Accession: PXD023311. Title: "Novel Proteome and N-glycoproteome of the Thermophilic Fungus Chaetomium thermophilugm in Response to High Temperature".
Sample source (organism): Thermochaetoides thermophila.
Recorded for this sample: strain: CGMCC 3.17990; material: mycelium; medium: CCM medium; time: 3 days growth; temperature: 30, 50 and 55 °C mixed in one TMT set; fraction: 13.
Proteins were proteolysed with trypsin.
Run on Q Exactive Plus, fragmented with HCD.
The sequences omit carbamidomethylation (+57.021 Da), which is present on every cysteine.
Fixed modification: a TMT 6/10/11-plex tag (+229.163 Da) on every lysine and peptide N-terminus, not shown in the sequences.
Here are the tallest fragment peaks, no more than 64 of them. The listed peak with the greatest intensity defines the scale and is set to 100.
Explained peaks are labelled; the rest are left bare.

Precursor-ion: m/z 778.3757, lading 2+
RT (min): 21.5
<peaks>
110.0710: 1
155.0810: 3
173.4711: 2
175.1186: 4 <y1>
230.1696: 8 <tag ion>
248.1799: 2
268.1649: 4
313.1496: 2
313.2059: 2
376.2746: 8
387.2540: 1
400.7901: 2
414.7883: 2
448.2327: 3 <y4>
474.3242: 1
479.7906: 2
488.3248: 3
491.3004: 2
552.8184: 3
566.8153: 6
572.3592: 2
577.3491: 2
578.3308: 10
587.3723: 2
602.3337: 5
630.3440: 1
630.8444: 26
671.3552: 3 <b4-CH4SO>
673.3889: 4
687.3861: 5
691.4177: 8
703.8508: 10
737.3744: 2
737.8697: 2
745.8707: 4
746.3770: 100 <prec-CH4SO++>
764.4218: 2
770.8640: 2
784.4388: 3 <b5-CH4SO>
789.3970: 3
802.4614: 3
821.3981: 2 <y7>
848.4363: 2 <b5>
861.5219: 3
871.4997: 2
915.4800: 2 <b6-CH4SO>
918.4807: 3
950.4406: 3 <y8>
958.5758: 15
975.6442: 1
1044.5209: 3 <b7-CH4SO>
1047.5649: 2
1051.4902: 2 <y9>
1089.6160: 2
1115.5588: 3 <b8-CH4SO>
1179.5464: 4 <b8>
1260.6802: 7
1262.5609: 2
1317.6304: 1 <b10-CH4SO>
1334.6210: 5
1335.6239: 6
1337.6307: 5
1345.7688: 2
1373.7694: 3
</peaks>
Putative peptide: M(ox)QTELMEAMAR, very likely
Mods: oxidation on M1 | Monoisotopic mass: 1554.7407 Da | Bonds covered: 7 of 10 | Protein: Putative bhlh/zip transcription factor (CTHT_0009920, G0S0G3) | Residues: 425-435 | Measured neutral mass: 1554.737 Da